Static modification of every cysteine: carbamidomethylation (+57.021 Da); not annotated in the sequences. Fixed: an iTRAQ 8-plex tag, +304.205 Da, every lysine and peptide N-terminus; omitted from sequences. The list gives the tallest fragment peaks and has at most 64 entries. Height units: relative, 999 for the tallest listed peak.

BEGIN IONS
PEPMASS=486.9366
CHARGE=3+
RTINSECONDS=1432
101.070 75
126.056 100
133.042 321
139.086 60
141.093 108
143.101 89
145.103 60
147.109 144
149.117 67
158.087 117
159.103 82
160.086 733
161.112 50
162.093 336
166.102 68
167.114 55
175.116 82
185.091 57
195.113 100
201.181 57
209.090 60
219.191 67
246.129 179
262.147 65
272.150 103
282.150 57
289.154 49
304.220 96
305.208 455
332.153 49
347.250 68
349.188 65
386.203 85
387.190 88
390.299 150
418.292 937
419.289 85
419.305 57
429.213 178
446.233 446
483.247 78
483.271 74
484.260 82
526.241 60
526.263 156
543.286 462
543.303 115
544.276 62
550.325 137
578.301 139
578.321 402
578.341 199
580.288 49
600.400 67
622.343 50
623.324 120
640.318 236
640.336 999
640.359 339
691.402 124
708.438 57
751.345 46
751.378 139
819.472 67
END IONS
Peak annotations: imm. Q (101.07); imm. C(cam) (133.04); y1 (175.12); int(PS) (185.09); int(PP) (195.11); y2 (262.15); y5++ (272.15); whole tag (305.21); y3-NH3 (332.15); y3 (349.19); a1 (390.30); b1 (418.29); y4-NH3 (429.21); y4 (446.23); y5-NH3 (526.26); y5 (543.29); a2 (550.33); b2 (578.32); y6-H2O (622.34); y6-NH3 (623.32); y6 (640.34); b3 (691.40); y7-NH3 (751.38); b4 (819.47)
Candidate: ICLQPPPSSR
Confidence: firm
Chemical formula: C56[13C]7H107N18[15N]O18S
Monoisotopic mass: 1457.7967 Da
Precursor mass error: -6.0 ppm
Share of listed intensity explained: 55%
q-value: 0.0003
From protein: Valine--tRNA ligase (Vars1, Q9Z1Q9)
Residues: 40-49
Species: Mus musculus
Measured neutral mass: 1457.788 Da
Order not fixed by the main ion series: none

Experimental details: The sample comes from Mus musculus. Experimental condition: material: cultured fibroblast cells; time: 24 h treatment; medium: DMEM with 10% fetal bovine serum; mixed in run: normal NIH-3T3 and Ras-transformed NIH-3T3 cells treated with vehicle (DMSO), geldanamycin, PU-H71 or pochoxime A. Cleavage enzyme: trypsin. The experiment used TripleTOF 5600 as its mass spectrometer.